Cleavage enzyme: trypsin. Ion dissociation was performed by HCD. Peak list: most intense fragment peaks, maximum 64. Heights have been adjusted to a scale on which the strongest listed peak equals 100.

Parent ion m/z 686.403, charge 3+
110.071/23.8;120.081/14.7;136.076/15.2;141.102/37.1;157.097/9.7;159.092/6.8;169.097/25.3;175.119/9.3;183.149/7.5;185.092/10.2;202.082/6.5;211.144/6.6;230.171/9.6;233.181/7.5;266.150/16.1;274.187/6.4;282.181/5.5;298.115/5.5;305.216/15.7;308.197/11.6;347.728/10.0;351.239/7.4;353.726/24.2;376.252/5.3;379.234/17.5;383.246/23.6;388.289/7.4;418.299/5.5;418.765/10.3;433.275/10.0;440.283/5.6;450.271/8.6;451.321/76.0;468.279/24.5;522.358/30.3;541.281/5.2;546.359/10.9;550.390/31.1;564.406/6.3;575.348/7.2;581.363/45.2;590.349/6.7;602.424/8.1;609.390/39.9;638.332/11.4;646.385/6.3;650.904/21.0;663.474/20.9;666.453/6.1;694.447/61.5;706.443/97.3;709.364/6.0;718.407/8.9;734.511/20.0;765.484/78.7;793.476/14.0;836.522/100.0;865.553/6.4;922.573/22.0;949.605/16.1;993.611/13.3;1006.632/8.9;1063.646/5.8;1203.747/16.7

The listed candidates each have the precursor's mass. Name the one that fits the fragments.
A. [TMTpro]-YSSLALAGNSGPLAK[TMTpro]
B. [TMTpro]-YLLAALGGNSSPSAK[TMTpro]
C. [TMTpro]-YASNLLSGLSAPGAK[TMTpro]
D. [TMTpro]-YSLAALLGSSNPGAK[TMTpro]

Candidate B. A count of matched b and y ions gives 3 for A, 14 for B, 3 for C and 3 for D.

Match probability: 99%
Fragment assignments: 836.522 b5; 706.443 y4; 765.484 b4; 451.321 y1; 694.447 b3; 581.363 b2; 609.390 y3; 522.358 y2; 468.279 b1; 353.726 y4++; 949.605 b6; 305.216 intact tag; 136.076 immonium Y; 793.476 y5; 185.092 SP internal; 157.097 SP-CO internal; 1006.632 b7; 202.082 NS internal; 666.453 a3; 1063.646 b8; 440.283 a1